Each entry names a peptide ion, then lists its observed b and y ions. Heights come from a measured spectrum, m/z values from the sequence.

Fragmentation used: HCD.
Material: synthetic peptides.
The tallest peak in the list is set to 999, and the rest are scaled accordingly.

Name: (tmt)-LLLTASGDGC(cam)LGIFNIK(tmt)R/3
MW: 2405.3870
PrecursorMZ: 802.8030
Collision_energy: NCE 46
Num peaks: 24
175.119 250 y1
343.254 999 b1
380.256 20 y4++
453.790 30 y5++
456.338 709 b2
532.377 90 y2
538.843 20 y7++
569.422 420 b3
595.385 30 y8++
645.461 20 y3
670.470 240 b4
675.400 30 y9++
703.911 70 y10++
741.507 150 b5
759.504 50 y4
828.539 50 b6
885.561 30 b7
906.572 90 y5
1000.588 70 b8
1019.656 30 y6
1057.609 30 b9
1076.678 100 y7
1217.640 30 b10
1406.814 40 y10

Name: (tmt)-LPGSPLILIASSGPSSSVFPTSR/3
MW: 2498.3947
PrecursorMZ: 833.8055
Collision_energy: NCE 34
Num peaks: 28
175.119 59 y1
262.151 29 y2
343.254 235 b1
363.199 29 y3
460.251 720 y4
497.328 29 b3
532.772 73 y10++
561.283 29 y11++
584.361 250 b4
607.320 367 y5
706.388 118 y6
793.420 147 y7
794.497 999 b6
880.452 147 y8
907.581 837 b7
967.484 73 y9
1020.665 587 b8
1064.537 778 y10
1121.559 573 y11
1133.750 162 b9
1204.787 103 b10
1208.591 294 y12
1291.819 44 b11
1295.623 382 y13
1366.660 323 y14
1378.851 15 b12
1435.872 44 b13
1479.744 59 y15

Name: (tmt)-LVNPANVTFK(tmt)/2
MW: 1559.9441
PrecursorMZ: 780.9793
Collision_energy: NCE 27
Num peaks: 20
343.254 669 b1
376.276 280 y1
442.323 809 b2
503.300 80 y7++
523.344 200 y2
556.366 999 b3
560.322 20 y8++
624.392 370 y3
653.418 50 b4
723.460 130 y4
724.456 170 b5
837.503 170 y5
838.498 200 b6
908.540 70 y6
937.567 160 b7
1005.593 689 y7
1038.615 80 b8
1119.636 380 y8
1185.683 50 b9
1218.704 260 y9

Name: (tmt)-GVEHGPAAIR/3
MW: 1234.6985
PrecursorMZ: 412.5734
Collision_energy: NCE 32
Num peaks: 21
175.119 170 y1
264.169 160 y5++
287.192 50 b1
288.203 40 y2
292.679 20 y6++
326.684 430 b4++
355.195 170 b5++
359.240 110 y3
361.209 60 y7++
386.260 180 b2
403.722 30 b6++
430.277 250 y4
439.240 60 b7++
474.759 40 b8++
475.264 30 y9++
515.303 999 b3
527.330 460 y5
584.352 569 y6
652.362 70 b4
709.383 60 b5
721.410 30 y7

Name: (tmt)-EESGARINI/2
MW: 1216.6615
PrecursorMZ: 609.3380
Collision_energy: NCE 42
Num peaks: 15
132.102 52 y1
246.145 219 y2
359.213 520 b1
430.235 999 y8++
486.769 104 b7++
488.255 489 b2
515.330 42 y4
543.791 239 b8++
575.287 281 b3
632.309 812 b4
643.389 94 y6
703.346 500 b5
730.421 354 y7
859.463 323 y8
972.531 10 b7

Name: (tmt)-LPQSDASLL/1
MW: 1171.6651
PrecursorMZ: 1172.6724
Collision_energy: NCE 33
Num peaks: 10
343.254 999 b1
440.307 60 b2
568.366 180 b3
605.314 10 y6
655.398 80 b4
770.425 519 b5
830.425 420 y8
841.462 170 b6
928.494 260 b7
1041.578 160 b8

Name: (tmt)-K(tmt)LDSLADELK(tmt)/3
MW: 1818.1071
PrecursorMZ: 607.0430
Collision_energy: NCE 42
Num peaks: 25
294.218 100 b1++
350.760 50 b2++
376.276 370 y1
408.273 999 b3++
451.789 280 b4++
489.360 190 y2
508.331 120 b5++
543.850 80 b6++
587.428 50 b1
601.363 340 b7++
618.402 170 y3
665.885 100 b8++
722.427 20 b9++
733.429 100 y4
804.466 100 y5
815.539 60 b3
902.571 30 b4
917.551 20 y6
1004.583 60 y7
1015.655 20 b5
1086.692 10 b6
1119.609 20 y8
1201.719 50 b7
1232.694 20 y9
1330.762 20 b8

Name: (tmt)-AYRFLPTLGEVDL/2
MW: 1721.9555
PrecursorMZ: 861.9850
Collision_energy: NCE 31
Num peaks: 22
132.102 30 y1
247.129 120 y2
301.207 40 b1
346.197 40 y3
464.271 10 b2
489.292 30 b6++
532.261 10 y5
539.816 70 b7++
596.358 120 b8++
620.372 30 b3
624.869 120 b9++
645.345 10 y6
689.390 999 b10++
738.924 400 b11++
767.440 20 b4
796.438 919 b12++
843.446 70 y8
880.524 120 b5
1078.625 20 b7
1191.709 30 b8
1248.730 20 b9
1377.773 60 b10